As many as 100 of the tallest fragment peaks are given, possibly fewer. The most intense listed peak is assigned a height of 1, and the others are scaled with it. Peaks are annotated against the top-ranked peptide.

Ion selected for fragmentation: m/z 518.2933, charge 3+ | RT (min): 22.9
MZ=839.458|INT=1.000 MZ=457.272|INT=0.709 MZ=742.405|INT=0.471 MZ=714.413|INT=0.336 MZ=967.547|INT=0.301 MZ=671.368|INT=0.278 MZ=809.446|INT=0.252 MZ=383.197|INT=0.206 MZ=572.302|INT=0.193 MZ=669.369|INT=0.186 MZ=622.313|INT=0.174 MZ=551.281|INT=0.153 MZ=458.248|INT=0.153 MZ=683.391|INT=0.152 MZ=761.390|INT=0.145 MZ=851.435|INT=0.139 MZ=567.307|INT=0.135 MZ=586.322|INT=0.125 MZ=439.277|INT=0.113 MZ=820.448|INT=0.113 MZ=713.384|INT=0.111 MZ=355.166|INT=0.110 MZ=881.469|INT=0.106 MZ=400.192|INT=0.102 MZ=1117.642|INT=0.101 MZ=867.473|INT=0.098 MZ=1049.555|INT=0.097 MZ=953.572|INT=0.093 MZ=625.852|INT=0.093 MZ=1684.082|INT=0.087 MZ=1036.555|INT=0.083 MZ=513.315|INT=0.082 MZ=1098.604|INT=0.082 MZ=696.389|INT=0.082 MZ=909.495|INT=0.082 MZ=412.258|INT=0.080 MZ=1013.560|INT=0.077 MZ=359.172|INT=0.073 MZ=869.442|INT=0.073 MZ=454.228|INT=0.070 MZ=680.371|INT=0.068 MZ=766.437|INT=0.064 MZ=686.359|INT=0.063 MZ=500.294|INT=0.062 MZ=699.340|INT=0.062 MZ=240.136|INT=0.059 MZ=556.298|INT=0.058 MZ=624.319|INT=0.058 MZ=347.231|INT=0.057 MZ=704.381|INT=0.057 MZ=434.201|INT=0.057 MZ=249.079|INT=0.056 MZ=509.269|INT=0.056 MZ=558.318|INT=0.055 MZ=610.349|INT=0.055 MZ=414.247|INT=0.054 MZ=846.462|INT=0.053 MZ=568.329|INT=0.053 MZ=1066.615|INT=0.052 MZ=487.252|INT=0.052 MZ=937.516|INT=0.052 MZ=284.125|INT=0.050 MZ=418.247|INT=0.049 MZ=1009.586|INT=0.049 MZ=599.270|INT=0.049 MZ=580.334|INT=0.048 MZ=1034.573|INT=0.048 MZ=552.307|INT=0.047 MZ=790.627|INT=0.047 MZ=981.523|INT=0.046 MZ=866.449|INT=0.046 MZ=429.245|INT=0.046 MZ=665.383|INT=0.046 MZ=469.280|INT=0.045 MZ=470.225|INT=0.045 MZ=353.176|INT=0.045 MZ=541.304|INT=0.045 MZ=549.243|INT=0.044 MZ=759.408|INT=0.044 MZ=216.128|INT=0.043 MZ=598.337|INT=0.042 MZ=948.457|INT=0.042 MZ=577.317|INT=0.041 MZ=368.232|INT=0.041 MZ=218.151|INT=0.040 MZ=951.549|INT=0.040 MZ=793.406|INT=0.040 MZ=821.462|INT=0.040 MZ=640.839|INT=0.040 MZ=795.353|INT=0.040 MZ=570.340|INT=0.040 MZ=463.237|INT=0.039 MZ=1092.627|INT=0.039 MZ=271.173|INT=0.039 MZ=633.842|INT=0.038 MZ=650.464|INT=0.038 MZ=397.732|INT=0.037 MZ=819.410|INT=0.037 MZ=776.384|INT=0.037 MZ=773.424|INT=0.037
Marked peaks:
  218.151 y(2)
  271.173 y(3)-H2O
  284.125 int DPA
  383.197 b(4)-NH3
  457.272 y(5)
  470.225 b(5)-NH3
  487.252 b(5)
  551.281 int PAVDPA
  558.318 a(6)
  568.329 y(12)-H2O²⁺
  572.302 y(6)
  586.322 b(6)
  625.852 y(13)²⁺
  669.369 y(14)²⁺
  671.368 y(7)
  696.389 b(7)-H2O
  704.381 y(15)-NH3²⁺
  714.413 b(7)
  742.405 y(8)
  821.462 y(9)-H2O
  839.458 y(9)
  967.547 y(10)
  1066.615 y(11)
Candidates:
1. KSSPSVKPAVDPAAAK (99%)
PTMs: none; Precursor error: -2.6 ppm; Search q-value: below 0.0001

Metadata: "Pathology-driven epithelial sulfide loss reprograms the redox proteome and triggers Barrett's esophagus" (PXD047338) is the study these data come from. Species sampled: Homo sapiens. Experimental condition: material: esophageal biopsy. For digestion, trypsin was used. The instrument was timsTOF Pro 2.